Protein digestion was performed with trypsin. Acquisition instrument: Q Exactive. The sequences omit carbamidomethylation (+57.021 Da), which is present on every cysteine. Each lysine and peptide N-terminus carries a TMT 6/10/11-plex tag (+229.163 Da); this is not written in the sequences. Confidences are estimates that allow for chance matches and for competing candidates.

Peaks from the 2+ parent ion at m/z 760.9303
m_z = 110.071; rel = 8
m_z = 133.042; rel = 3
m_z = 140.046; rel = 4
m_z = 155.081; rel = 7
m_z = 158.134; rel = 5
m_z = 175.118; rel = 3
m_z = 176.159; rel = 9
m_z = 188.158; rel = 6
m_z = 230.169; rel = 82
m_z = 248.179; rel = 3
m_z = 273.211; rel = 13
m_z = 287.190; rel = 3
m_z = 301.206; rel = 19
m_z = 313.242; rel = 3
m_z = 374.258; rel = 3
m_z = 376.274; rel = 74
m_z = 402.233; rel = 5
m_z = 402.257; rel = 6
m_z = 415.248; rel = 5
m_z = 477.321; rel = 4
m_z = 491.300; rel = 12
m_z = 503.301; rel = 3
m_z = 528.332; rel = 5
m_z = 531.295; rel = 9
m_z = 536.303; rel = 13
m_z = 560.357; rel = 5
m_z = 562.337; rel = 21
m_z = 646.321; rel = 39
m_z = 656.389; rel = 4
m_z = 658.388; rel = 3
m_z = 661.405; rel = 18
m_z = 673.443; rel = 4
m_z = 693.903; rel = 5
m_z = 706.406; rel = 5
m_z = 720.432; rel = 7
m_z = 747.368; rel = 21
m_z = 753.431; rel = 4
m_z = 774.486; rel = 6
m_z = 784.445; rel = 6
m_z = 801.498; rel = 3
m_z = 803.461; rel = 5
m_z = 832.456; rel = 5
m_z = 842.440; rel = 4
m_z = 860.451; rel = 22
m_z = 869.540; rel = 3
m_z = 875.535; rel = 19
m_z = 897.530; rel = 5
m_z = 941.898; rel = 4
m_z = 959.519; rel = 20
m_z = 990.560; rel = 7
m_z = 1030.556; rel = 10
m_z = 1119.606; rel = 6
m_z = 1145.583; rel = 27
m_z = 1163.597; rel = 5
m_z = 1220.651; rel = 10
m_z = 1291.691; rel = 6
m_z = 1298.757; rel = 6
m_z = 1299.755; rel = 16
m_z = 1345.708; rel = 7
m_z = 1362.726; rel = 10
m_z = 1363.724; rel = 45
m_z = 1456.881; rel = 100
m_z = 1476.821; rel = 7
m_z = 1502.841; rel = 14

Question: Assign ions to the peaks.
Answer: y1+ (376.274); y2+ (491.300); y3+ (562.337); y4+ (661.405); y5+ (774.486); y6+ (875.535); y7+ (990.560); y8+ (1119.606); y9+ (1220.651); b1+ (301.206); b2+ (402.257); b3+ (531.295); b4+ (646.321); b5+ (747.368); b6+ (860.451); b7+ (959.519); b8+ (1030.556); b9+ (1145.583); b6-H2O+ (842.440); a1+ (273.211); a2+ (374.258); a3+ (503.301); a6+ (832.456); whole tag (230.169)

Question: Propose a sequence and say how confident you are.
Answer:
1. ATEDTIVADK (99%)

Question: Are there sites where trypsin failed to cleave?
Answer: No.

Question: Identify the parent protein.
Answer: Proteasome subunit beta (NEMVEDRAFT_v1g127396, A7SQB6), residues 36 to 45.

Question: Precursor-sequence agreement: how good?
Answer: m/z (calc) = 760.9322; error = -2.6 ppm.

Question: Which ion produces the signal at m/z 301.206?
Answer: The ion b1+ accounts for m/z 301.206: the first residue (A), charge 1+.